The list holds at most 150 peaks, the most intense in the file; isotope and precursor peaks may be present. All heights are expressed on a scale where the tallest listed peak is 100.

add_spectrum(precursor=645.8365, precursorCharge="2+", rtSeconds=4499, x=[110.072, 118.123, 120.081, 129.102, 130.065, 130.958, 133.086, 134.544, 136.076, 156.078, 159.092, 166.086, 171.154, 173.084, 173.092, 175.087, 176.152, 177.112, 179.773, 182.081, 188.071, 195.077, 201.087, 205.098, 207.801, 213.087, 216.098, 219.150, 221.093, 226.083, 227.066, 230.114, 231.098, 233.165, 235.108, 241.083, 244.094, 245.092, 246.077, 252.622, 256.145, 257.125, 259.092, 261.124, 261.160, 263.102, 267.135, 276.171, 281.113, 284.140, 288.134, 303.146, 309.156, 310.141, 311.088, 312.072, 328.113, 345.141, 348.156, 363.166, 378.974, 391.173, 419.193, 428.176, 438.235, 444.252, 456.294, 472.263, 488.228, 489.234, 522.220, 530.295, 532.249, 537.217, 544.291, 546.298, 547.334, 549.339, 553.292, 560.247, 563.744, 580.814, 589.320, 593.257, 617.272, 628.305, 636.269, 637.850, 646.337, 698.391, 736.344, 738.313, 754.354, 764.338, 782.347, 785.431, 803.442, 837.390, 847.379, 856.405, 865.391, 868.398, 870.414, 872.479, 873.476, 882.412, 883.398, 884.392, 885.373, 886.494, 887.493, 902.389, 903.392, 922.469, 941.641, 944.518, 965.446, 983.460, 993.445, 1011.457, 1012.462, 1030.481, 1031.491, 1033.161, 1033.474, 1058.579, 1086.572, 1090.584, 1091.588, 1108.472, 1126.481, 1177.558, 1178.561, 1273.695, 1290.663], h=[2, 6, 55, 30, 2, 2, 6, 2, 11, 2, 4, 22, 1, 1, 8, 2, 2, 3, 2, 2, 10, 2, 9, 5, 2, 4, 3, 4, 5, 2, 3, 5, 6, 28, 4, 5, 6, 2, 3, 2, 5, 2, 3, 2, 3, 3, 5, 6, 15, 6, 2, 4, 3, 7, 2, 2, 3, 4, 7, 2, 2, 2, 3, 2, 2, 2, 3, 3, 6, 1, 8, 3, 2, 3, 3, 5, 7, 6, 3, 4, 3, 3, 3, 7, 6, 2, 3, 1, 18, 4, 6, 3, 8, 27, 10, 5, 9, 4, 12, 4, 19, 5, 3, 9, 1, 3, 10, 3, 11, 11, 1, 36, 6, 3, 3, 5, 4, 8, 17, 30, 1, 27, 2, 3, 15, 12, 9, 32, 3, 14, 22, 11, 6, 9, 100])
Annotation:
m/z 1290.663: p
m/z 120.081: imm F
m/z 1090.584: y8
m/z 1058.579: a9
m/z 201.087: b2
m/z 872.479: y6
m/z 803.442: b7
m/z 1086.572: b9
m/z 173.092: a2
m/z 348.156: b3
m/z 488.228: y3
m/z 205.098: y1
m/z 785.431: b7-H2O
m/z 159.092: imm W
m/z 1091.588: y8 iso1
m/z 472.263: y7(2+)
m/z 419.193: b4
m/z 391.173: y2
m/z 489.234: y3 iso1
m/z 873.476: y6 iso1
ID: AEFAKKQPWW (near certain)
Error: +2.1 ppm
Explained intensity: 28%
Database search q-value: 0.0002
Protein: FUN14 domain-containing protein 2 (FUNDC2, Q9BWH2)
Location: 57-66
Protein's organism: Homo sapiens
Observed mass: 1289.658 Da
Residues whose order the peaks leave open: A1-E2, K5-Q7
Probable second peptide in the scan: EEYRGFTQDF/2 at m/z 646.28, with y1 166.086, b2 259.092, y2 281.113, b6 782.347, y7 870.414, b7 883.398, b8 1011.457, y8 1033.474, b9 1126.481

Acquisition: Organism(s): Homo sapiens. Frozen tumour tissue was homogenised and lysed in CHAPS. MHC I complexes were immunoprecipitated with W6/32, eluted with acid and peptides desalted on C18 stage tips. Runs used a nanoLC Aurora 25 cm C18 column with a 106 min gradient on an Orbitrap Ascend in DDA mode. Sample conditions: material: primary tumor tissue (sigmoid colon); clinical group: colon adenocarcinoma; extract: HLA class I peptides (W6/32 immunoprecipitation). The peptides under study were measured in the absence of a protease digestion step. MS/MS acquired on Orbitrap Ascend.